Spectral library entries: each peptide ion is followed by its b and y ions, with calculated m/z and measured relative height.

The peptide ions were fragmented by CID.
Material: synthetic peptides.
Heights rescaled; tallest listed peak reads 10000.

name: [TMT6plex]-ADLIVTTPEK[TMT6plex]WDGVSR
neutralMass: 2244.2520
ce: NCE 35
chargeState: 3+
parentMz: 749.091
peak_mz,Abundance,label
301.207,300,b1
416.234,2400,b2
418.241,4700,y4
529.318,1400,b3
533.268,200,y5
538.806,700,y7²⁺
642.402,2400,b4
651.854,1801,y9²⁺
702.378,600,y10²⁺
719.347,400,y6
741.471,600,b5
763.963,400,b10²⁺
802.436,800,y12²⁺
842.518,600,b6
857.003,200,b11²⁺
858.978,800,y13²⁺
914.516,10000,b12²⁺
915.520,5400,y14²⁺
943.027,300,b13²⁺
943.566,700,b7
973.033,600,y15²⁺
992.561,400,b14²⁺
1036.077,800,b15²⁺
1076.605,100,y7
1169.661,300,b9
1302.700,800,y9
1403.748,200,y10
1504.796,200,y11
$$$$

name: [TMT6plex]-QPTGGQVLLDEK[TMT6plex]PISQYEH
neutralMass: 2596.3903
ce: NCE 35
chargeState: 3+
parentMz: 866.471
peak_mz,Abundance,label
285.119,100,y2
358.229,1300,b1
448.183,600,y3
556.329,300,b3
576.241,500,y4
613.351,100,b4
615.838,1100,y8²⁺
663.273,1000,y5
670.372,200,b5
680.359,2300,y9²⁺
737.872,600,y10²⁺
776.357,400,y6
794.414,500,y11²⁺
798.431,2100,b6
850.956,1801,y12²⁺
873.410,600,y7
897.499,1300,b7
900.491,200,y13²⁺
911.527,1000,b13²⁺
964.520,200,y14²⁺
968.069,3000,b14²⁺
993.031,100,y15²⁺
1010.583,800,b8
1011.585,1500,b15²⁺
1021.541,300,y16²⁺
1075.615,900,b16²⁺
1120.592,2900,y18²⁺
1123.667,700,b9
1157.146,2700,b17²⁺
1221.668,10000,b18²⁺
1230.668,600,y8
1238.694,2100,b10
1359.711,200,y9
1367.737,1300,b11
1474.738,500,y10
$$$$

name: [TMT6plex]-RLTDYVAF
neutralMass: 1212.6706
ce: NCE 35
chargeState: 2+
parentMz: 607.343
peak_mz,Abundance,label
237.123,700,y2
336.192,300,y3
386.271,200,b1
439.750,3201,b5²⁺
489.285,4500,b6²⁺
499.255,300,y4
524.803,10000,b7²⁺
614.282,500,y5
715.330,1500,y6
878.493,1100,b5
977.562,1801,b6
1048.599,700,b7
$$$$

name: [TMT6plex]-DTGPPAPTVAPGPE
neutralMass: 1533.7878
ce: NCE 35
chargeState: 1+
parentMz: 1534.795
peak_mz,Abundance,label
446.245,200,b2
503.266,400,b3
600.319,600,b4
697.372,400,b5
767.393,300,y8
768.409,3999,b6
865.462,100,b7
966.509,1801,b8
1032.536,1700,y11
1065.578,5098,b9
1089.557,500,y12
1136.615,10000,b10
1190.605,200,y13
1233.668,200,b11
1290.689,900,b12
1387.742,200,b13
$$$$

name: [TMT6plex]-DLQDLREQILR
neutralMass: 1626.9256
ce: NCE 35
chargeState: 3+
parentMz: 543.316
peak_mz,Abundance,label
175.119,100,y1
345.197,100,b1
458.281,400,b2
464.290,10000,y7²⁺
521.804,200,y8²⁺
529.346,300,y4
586.340,100,b3
642.375,600,y10²⁺
658.388,200,y5
670.872,300,b9²⁺
701.367,4099,b4
727.414,500,b10²⁺
$$$$

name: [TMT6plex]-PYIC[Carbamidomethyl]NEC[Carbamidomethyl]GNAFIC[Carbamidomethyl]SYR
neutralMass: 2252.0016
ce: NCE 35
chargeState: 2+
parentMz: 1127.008
peak_mz,Abundance,label
327.223,286,b1
338.182,143,y2
425.214,1285,y3
490.286,9858,b2
585.245,4570,y4
603.370,8569,b3
688.790,143,y11²⁺
698.329,3000,y5
745.811,143,y12²⁺
763.401,5142,b4
825.827,428,y13²⁺
845.397,4714,y6
877.444,5000,b5
916.435,8999,y7
963.900,286,y15²⁺
1006.487,10000,b6
1030.477,2428,y8
1087.499,6284,y9
1166.517,3286,b7
1223.539,2000,b8
1247.530,8428,y10
1337.582,4570,b9
1376.572,3428,y11
1408.619,5000,b10
1490.615,4856,y12
1555.687,5000,b11
1650.646,8716,y13
1668.771,3999,b12
1763.730,3428,y14
1828.802,714,b13
1915.834,286,b14
1926.793,857,y15
$$$$

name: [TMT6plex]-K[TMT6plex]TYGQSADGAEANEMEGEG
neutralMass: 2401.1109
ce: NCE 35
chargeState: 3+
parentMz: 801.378
peak_mz,Abundance,label
262.103,278,y3
294.218,139,b1²⁺
344.742,278,b2²⁺
391.146,417,y4
426.273,555,b3²⁺
454.784,278,b4²⁺
518.813,833,b5²⁺
522.186,972,y5
562.329,695,b6²⁺
587.428,555,b1
597.848,1805,b7²⁺
651.229,417,y6
655.361,2500,b8²⁺
683.872,1389,b9²⁺
688.476,417,b2
719.391,6528,b10²⁺
765.272,2917,y7
783.912,6807,b11²⁺
819.430,6387,b12²⁺
836.309,1111,y8
851.539,417,b3
876.452,3333,b13²⁺
908.561,555,b4
940.973,10000,b14²⁺
965.352,1250,y9
1006.493,9165,b15²⁺
1036.619,278,b5
1071.015,8335,b16²⁺
1093.410,278,y11
1099.525,2222,b17²⁺
1123.651,1528,b6
1208.437,417,y12
1366.737,139,b9
$$$$

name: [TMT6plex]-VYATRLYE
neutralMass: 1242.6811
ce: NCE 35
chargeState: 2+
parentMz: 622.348
peak_mz,Abundance,label
311.124,1200,y2
329.239,3000,b1
376.701,200,y6²⁺
410.748,5698,b5²⁺
424.208,200,y3
458.232,200,y7²⁺
467.290,2200,b6²⁺
492.302,2200,b2
548.821,9399,b7²⁺
563.339,3000,b3
580.309,700,y4
664.387,1400,b4
681.357,1400,y5
752.394,2000,y6
820.488,300,b5
915.457,10000,y7
933.572,500,b6
$$$$

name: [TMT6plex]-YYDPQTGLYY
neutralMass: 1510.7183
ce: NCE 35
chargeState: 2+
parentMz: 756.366
peak_mz,Abundance,label
345.145,4615,y2
458.229,192,y3
515.250,577,y4
556.297,769,b2
616.298,1346,y5
671.324,2308,b3
841.409,769,y7
896.435,1923,b5
956.436,385,y8
997.483,1154,b6
1054.504,1346,b7
1167.588,10000,b8
$$$$

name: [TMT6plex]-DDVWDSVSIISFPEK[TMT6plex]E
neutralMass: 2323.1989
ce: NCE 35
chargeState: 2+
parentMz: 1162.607
peak_mz,Abundance,label
345.197,200,b1
460.224,2300,b2
505.318,1899,y2
559.292,1801,b3
634.361,300,y3
639.861,100,y9²⁺
731.414,8101,y4
732.911,700,y11²⁺
745.372,1300,b4
860.399,10000,b5
878.482,3101,y5
883.464,100,y13²⁺
932.998,700,y14²⁺
947.431,3000,b6
965.514,6699,y6
990.512,700,y15²⁺
1046.499,3000,b7
1078.598,4199,y7
1089.080,6499,b15²⁺
1133.531,2100,b8
1191.682,1100,y8
1246.615,2000,b9
1278.714,2900,y9
1359.699,4600,b10
1377.783,1100,y10
1446.731,1300,b11
1464.815,5000,y11
1579.842,1200,y12
1593.800,600,b12
1690.853,200,b13
1765.921,500,y13
1819.895,200,b14
1864.989,800,y14
1980.016,300,y15
$$$$

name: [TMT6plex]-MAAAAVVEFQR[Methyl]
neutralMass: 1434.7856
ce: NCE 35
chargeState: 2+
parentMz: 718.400
peak_mz,Abundance,label
317.193,400,y2
361.211,6401,b1
431.743,400,y7²⁺
432.248,6499,b2
464.262,6299,y3
502.780,400,y9²⁺
503.285,6802,b3
538.298,200,y10²⁺
574.322,7300,b4
593.304,1700,y4
645.359,9102,b5
692.373,3501,y5
744.428,10000,b6
791.441,3701,y6
843.496,5698,b7
862.478,5000,y7
933.515,6201,y8
972.539,8999,b8
1004.552,6401,y9
1075.589,8599,y10
1119.607,2200,b9
1247.666,2100,b10
$$$$

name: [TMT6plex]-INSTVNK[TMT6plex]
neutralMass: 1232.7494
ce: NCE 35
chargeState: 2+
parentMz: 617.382
peak_mz,Abundance,label
343.254,3301,b1
376.276,2700,y1
457.297,2800,b2
490.319,4700,y2
544.329,2200,b3
589.387,4600,y3
645.377,1700,b4
690.435,2500,y4
744.445,3201,b5
777.467,2900,y5
858.488,2200,b6
891.510,10000,y6
$$$$

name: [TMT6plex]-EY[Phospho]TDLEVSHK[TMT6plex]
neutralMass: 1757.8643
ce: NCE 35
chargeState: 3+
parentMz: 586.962
peak_mz,Abundance,label
188.642,200,y1²⁺
257.171,1600,y2²⁺
300.687,2200,y3²⁺
350.221,1700,y4²⁺
359.213,1300,b1
376.276,10000,y1
414.742,800,y5²⁺
471.285,4600,y6²⁺
513.335,5298,y2
528.798,1899,y7²⁺
579.322,300,y8²⁺
600.367,3101,y3
602.242,600,b2
692.305,2000,b9²⁺
699.435,1100,y4
700.837,1801,y9²⁺
703.290,300,b3
818.317,4099,b4
828.478,400,y5
931.401,1200,b5
941.562,200,y6
1060.444,2100,b6
1159.512,800,b7
$$$$